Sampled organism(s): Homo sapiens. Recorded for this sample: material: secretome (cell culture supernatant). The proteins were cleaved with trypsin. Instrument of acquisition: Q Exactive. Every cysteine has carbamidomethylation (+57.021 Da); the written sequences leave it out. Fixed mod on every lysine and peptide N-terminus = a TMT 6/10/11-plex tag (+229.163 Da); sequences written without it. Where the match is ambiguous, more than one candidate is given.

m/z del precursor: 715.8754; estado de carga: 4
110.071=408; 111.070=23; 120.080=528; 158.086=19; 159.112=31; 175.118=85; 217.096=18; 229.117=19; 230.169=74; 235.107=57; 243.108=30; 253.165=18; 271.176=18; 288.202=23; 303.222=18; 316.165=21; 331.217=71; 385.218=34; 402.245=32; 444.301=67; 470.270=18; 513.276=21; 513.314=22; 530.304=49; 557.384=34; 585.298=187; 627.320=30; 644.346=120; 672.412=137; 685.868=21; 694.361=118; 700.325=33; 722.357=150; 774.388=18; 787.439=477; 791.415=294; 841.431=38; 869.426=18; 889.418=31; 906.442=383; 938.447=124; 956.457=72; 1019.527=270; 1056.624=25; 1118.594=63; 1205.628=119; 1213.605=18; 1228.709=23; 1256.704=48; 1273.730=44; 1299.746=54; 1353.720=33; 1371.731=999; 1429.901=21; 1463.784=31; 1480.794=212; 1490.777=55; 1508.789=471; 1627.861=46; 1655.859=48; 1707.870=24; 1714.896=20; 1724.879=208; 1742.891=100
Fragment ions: immonium H at 110.071 | immonium F at 120.080 | y1 at 175.118 | internal FS-H2O at 217.096 | internal LD at 229.117 | whole tag at 230.169 | internal FS at 235.107 | internal NQ at 243.108 | y2-NH3 at 271.176 | y2 at 288.202 | a1 at 303.222 | b1 at 331.217 | y3-NH3 at 385.218 | y3 at 402.245 | b2 at 444.301 | internal LRAE at 470.270 | y4-NH3 at 513.276 | y4 at 530.304 | b3 at 557.384 | y5-NH3 at 627.320 | y5 at 644.346 | b4 at 672.412 | y6-NH3 at 774.388 | b5 at 787.439 | y6 at 791.415 | y7-NH3 at 889.418 | y7 at 906.442 | y8 at 1019.527 | b7 at 1056.624 | y9 at 1118.594 | y10 at 1205.628 | a9 at 1228.709 | b9 at 1256.704 | b10-H2O at 1353.720 | b10 at 1371.731 | a11 at 1480.794 | b11-H2O at 1490.777 | b11 at 1508.789 | a12 at 1627.861 | b12 at 1655.859 | a13 at 1714.896 | b13-H2O at 1724.879 | b13 at 1742.891
Best hit: TILDDLRAEDHFSVIDFNQNIR
Est. probability: 0.99
Molecular formula: C123[13C]4H199N34[15N]O40 | Error: +0.2 ppm | Bonds covered: 19 of 21 | Observed mass: 2859.472 Da